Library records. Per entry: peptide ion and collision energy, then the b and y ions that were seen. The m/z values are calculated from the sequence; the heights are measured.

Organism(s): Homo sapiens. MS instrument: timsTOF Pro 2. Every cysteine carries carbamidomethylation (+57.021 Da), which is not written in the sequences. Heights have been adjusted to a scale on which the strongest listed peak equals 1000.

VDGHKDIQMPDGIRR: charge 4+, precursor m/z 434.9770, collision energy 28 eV
893.45   343 [b8]
765.39   373 [b7]
713.41   589 [y6]
664.86   478 [y11++]
652.30   149 [b6]
600.81   627 [y10++]
543.30   985 [y9++]
501.33   254 [y4]
486.76   694 [y8++]
444.30   388 [y3]
422.73   888 [y7++]
357.21   142 [y6++]
251.17   1000 [y4++]

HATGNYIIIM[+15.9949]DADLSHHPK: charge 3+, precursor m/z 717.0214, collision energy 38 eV
1392.69   256 [y12]
1279.61   289 [y11]
1166.53   289 [y10]
1019.49   186 [y9]
1006.50   1000 [y18++]
983.53   359 [b9]
970.98   474 [y17++]
904.46   282 [y8]
870.45   519 [b8]
833.43   205 [y7]
757.36   494 [b7]
718.40   141 [y6]
716.33   423 [b13++]
696.85   70 [y12++]
644.28   686 [b6]
640.31   551 [y11++]
623.30   160 [b11++]
605.32   333 [y5]
583.77   417 [y10++]
518.28   455 [y4]
510.25   705 [y9++]
481.22   353 [b5]
381.22   442 [y3]
379.19   654 [b7++]
367.17   461 [b4]

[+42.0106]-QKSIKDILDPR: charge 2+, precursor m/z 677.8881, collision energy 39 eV
1184.70   670 [y10]
1056.60   569 [y9]
969.57   844 [y8]
856.49   587 [y7]
855.49   550 [b7]
728.39   211 [y6]
627.38   339 [b5]
613.37   734 [y5]
499.29   459 [b4]
386.20   587 [b3]
299.17   1000 [b2]

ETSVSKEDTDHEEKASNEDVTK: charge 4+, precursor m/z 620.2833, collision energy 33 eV
991.51   194 [y9]
944.41   543 [b17++]
923.90   505 [y16++]
876.39   592 [b8]
863.41   573 [y8]
859.38   845 [y15++]
792.37   252 [y7]
625.30   1000 [y11++]
462.26   689 [y4]

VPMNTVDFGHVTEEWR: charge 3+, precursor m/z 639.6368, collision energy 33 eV
1475.69   368 [y12]
1374.64   631 [y11]
1275.58   263 [y10]
1160.55   368 [y9]
1013.48   526 [y8]
961.44   376 [b9]
956.46   211 [y7]
909.42   346 [y15++]
860.89   331 [y14++]
819.40   819 [y6]
795.37   737 [y13++]
778.86   654 [b14++]
757.35   669 [b7]
738.35   549 [y12++]
720.33   714 [y5]
687.83   1000 [y11++]
638.29   774 [y10++]
580.78   534 [y9++]
549.76   759 [b10++]
543.26   474 [b5]
490.24   511 [y3]
478.73   805 [y7++]
361.20   428 [y2]

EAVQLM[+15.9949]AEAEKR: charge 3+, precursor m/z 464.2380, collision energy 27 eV
963.49   577 [y8]
850.41   73 [y7]
703.37   366 [y6]
688.33   406 [b6]
632.34   805 [y5]
631.33   1000 [y11++]
546.28   488 [y9++]
503.29   455 [y4]
482.25   854 [y8++]
425.71   488 [y7++]
303.21   585 [y2]
216.63   821 [y3++]

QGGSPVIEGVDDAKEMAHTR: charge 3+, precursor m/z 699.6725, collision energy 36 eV
1173.53   235 [y10]
1039.51   330 [b11]
984.98   408 [y19++]
956.47   363 [y18++]
943.48   324 [y8]
927.95   827 [y17++]
924.48   291 [b10]
884.44   419 [y16++]
872.44   240 [y7]
835.91   654 [y15++]
786.38   760 [y14++]
744.35   296 [y6]
729.84   492 [y13++]
665.31   827 [y12++]
636.80   637 [y11++]
615.30   156 [y5]
587.27   604 [y10++]
529.76   346 [y9++]
526.26   268 [b6]
484.26   352 [y4]
472.24   1000 [y8++]
413.23   604 [y3]
372.68   425 [y6++]
330.14   140 [b4]
276.17   357 [y2]
243.11   525 [b3]